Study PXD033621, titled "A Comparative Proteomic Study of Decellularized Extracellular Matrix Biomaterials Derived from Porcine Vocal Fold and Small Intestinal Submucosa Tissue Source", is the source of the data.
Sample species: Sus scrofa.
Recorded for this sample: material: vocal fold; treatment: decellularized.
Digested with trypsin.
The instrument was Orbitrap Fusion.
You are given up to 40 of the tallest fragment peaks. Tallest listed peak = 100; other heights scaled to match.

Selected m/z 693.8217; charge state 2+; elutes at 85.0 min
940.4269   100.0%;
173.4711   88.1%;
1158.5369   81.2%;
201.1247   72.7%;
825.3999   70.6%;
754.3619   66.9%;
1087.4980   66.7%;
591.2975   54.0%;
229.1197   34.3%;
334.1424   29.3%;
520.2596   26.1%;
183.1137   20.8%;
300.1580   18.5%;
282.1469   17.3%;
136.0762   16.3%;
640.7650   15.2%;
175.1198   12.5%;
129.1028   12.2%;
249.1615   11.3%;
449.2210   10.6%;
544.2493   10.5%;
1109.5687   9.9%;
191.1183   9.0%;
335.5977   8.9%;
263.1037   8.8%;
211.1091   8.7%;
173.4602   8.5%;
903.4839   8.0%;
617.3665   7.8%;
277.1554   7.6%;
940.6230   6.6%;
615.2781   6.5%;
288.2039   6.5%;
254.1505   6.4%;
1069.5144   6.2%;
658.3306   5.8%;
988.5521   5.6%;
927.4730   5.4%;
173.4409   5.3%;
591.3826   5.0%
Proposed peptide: EVAFDAYAAC(cm)LR
Conf.: 99%
Could also be: -
Elemental formula: C61H91N15O20S; Calculated mass: 1385.6286 Da; Explained intensity: 74%; Observed mass: 1385.629 Da; Residues the ladder does not order: E1-V2
Ion assignments: 136.0762: Imm-Y; 175.1198: y1; 201.1247: a2; 211.1091: b2-18; 229.1197: b2; 263.1037: internal-FD; 282.1469: b3-18; 288.2039: y2; 300.1580: b3; 334.1424: internal-AFD; 449.2210: y3; 520.2596: y4; 544.2493: y9^2+; 591.2975: y5; 615.2781: b6-18; 754.3619: y6; 825.3999: y7; 940.4269: y8; 1087.4980: y9; 1158.5369: y10